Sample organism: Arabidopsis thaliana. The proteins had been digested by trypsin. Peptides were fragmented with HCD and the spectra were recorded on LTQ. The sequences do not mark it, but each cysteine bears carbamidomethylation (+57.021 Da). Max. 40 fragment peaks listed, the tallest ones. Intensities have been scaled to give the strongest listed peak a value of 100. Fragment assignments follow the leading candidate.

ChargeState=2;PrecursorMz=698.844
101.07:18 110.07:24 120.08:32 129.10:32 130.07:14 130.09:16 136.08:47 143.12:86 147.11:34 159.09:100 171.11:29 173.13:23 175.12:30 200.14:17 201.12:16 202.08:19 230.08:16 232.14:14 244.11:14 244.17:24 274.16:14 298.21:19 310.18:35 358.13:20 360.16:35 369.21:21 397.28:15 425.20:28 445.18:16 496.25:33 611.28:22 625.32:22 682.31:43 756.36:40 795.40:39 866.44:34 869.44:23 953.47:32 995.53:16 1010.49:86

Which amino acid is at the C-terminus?
Lysine, i.e. K.

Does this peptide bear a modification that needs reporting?
None to report.

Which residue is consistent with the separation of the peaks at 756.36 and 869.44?
Measured gap 113.08 versus residue mass 113.08: a match to leucine or isoleucine (L/I).

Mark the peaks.
y1	147.11
y2	310.18
y3	425.20
y5	625.32
y6	756.36
y7	869.44
b2	171.11
y1-H2O	129.10
y1-NH3	130.09
a2	143.12
NDQ internal	358.13
immonium Q	101.07
immonium Y	136.08

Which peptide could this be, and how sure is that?
GINDQIMSIDYK
Confidence in the match: 99%
Probable second peptide in the scan: SGGWGSALADAYSR (2+), giving y1 175.12, b3 202.08, b5 445.18, y4 496.25, y5 611.28, y6 682.31, y7 795.40, y8 866.44, y9 953.47, y10 1010.49